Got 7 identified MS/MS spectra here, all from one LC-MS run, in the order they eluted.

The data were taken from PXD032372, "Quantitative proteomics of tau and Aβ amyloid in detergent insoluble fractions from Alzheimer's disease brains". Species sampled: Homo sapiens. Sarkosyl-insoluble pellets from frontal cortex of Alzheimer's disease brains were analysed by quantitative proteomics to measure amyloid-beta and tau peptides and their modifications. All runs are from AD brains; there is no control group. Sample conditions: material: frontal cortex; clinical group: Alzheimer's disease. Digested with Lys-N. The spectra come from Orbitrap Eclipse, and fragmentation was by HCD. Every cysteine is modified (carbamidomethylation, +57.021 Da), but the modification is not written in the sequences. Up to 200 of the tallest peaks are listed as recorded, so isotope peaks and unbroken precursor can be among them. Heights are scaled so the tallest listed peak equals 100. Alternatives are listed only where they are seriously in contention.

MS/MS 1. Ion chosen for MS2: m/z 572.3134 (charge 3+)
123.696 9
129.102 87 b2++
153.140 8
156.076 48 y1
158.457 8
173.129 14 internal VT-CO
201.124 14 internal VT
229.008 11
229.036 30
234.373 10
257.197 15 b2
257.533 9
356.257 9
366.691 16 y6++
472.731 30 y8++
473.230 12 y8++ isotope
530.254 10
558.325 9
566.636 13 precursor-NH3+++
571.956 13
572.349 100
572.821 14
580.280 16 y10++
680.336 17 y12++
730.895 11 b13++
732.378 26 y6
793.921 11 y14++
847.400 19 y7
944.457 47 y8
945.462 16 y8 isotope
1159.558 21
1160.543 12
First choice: KKVTVTNPDTGRYVH
ID confidence: 0.99
Precursor error: +1.3 ppm; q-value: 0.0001; From protein: Contactin-1 (CNTN1, Q12860); Species: Homo sapiens

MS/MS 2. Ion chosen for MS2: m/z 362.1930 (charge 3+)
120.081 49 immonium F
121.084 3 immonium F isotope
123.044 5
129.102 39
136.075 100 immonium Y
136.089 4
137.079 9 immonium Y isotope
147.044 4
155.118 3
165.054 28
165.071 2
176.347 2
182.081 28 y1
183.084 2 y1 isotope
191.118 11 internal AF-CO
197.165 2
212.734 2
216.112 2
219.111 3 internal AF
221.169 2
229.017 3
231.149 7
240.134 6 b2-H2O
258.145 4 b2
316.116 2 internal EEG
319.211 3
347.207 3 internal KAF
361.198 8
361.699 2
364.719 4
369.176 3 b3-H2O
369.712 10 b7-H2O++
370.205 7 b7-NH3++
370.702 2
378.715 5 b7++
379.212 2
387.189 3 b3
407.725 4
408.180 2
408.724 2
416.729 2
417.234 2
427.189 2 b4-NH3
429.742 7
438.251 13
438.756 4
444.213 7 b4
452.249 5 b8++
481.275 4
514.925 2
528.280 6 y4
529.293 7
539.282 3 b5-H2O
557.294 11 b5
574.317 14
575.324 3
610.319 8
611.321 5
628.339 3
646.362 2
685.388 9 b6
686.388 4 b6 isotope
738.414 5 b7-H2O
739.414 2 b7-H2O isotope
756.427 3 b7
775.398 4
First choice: KEEGLKAFY
ID confidence: 0.99
Precursor error: -2.7 ppm; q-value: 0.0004; From protein: Solute carrier family 25 member 3 (SLC25A3, Q00325); Species: Homo sapiens

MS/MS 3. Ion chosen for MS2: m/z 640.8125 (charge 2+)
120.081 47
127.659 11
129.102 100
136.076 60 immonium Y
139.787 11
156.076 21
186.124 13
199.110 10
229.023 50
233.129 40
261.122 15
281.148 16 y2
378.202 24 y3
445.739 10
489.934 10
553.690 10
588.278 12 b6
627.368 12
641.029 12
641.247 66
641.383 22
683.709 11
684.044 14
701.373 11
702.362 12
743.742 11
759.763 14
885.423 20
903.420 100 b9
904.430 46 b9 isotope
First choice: KMDVGGLSDPYV
ID confidence: 0.90
Precursor error: -1.1 ppm; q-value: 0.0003

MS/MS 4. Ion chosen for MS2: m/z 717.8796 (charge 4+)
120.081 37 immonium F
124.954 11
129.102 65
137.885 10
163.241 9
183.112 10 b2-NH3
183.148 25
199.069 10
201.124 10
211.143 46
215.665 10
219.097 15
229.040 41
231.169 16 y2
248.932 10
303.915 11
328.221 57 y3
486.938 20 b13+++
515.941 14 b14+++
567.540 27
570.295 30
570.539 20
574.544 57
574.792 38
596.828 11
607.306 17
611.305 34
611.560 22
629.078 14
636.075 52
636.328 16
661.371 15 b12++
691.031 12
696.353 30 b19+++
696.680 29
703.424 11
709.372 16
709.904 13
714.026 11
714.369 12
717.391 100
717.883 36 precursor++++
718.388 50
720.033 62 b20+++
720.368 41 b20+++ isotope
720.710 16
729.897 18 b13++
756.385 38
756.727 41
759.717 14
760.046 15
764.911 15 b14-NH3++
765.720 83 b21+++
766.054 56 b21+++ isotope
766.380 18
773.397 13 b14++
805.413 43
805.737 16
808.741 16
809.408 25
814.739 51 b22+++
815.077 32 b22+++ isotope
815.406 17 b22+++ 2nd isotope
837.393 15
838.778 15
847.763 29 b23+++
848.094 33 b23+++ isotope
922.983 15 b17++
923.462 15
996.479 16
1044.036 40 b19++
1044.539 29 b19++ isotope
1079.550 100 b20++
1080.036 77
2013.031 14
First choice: KAVESLRAISHEHSPSDLEAHFVPLV
ID confidence: 0.90
Precursor error: -1.3 ppm; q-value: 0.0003; From protein: Serine/threonine-protein phosphatase 2A 65 kDa regulatory subunit A alpha isoform (PPP2R1A, P30153); Species: Homo sapiens

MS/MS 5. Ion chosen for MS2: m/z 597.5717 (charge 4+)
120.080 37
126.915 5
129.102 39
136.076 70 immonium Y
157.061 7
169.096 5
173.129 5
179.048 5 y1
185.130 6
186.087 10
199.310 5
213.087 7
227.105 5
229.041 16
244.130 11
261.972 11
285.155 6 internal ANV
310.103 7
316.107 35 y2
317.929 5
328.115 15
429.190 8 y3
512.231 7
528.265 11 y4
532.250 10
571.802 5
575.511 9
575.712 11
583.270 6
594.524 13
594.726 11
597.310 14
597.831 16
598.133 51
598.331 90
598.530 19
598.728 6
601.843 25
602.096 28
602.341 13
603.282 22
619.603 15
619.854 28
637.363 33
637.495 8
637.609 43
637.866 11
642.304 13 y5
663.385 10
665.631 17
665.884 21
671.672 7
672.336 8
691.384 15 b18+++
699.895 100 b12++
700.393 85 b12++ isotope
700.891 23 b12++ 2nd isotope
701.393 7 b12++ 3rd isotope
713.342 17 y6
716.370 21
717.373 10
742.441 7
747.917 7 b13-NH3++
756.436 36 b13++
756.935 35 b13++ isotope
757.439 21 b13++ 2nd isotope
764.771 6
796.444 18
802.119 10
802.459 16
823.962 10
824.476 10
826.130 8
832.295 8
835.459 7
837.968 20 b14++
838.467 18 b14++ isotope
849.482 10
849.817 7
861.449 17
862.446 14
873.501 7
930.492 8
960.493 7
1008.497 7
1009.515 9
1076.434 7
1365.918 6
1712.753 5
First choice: KSRNNILRTSLDLYANVIHC
ID confidence: 0.90
Precursor error: +1.6 ppm; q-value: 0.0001; From protein: Isocitrate dehydrogenase [NAD] subunit gamma, mitochondrial (IDH3G, P51553); Species: Homo sapiens

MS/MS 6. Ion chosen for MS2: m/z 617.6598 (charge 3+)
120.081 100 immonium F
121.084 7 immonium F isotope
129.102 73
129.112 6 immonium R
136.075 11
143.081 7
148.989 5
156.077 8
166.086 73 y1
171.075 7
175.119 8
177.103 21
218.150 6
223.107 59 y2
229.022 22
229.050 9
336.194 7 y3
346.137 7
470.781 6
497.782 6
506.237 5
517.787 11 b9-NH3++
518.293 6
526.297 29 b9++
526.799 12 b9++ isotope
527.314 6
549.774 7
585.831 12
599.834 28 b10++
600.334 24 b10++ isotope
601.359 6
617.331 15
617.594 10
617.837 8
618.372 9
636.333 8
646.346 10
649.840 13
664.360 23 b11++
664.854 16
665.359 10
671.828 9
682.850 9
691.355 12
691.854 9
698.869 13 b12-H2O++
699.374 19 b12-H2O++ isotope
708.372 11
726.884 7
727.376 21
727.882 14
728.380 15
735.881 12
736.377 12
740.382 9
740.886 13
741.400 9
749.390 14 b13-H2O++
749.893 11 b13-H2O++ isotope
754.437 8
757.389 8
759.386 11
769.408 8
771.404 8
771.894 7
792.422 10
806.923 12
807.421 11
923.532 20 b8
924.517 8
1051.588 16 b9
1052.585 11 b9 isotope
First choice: KVRPAELEQFESTIGF
ID confidence: 0.90
Precursor error: +0.1 ppm; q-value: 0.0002; From protein: Band 4.1-like protein 2 (EPB41L2, O43491); Species: Homo sapiens

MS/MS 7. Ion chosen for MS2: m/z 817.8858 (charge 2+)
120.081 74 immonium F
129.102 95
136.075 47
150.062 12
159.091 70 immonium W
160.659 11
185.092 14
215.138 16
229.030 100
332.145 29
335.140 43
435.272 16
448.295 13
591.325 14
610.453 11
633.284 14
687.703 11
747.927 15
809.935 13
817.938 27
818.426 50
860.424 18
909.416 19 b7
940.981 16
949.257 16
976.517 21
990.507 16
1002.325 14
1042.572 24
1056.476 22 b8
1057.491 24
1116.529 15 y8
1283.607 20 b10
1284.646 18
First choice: KFQDNFEFVQWF
ID confidence: 0.90
Precursor error: +0.3 ppm; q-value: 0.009; From protein: Microtubule-associated protein RP/EB family member 1 (MAPRE1, Q15691); Species: Homo sapiens